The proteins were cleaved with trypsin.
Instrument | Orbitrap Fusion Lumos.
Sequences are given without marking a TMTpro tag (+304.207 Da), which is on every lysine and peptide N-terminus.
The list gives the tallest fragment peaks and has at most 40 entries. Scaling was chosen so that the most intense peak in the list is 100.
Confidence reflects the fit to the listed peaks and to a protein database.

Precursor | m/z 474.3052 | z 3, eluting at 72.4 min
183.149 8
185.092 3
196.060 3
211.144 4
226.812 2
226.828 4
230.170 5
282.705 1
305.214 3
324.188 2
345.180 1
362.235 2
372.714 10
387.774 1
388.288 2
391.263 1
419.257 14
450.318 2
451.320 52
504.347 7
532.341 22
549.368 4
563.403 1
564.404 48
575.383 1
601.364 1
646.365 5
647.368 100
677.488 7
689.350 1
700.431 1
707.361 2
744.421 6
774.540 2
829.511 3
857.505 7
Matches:
1. GGLDPLLK (0.99)
Molecular formula: C53[13C]14H115N11[15N]4O17 | Calculated monoisotopic mass: 1419.8946 Da | Mass error: -0.6 ppm | Matched intensity: 85% | Cleavages seen: 7 of 7 | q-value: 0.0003 | Measured neutral mass: 1419.894 Da | Residues the ladder does not order: none
Explained peaks: b4 647.37, y1 451.32, y2 564.40, b3 532.34, b2 419.26, int(PL-CO) 183.15, b6 857.51, y3 677.49, a3 504.35, b5 744.42, int(PL) 211.14, a6 829.51, cleaved tag 305.21, y4 774.54, b1 362.24, y4(2+) 387.77, y2(2+) 282.71, a2 391.26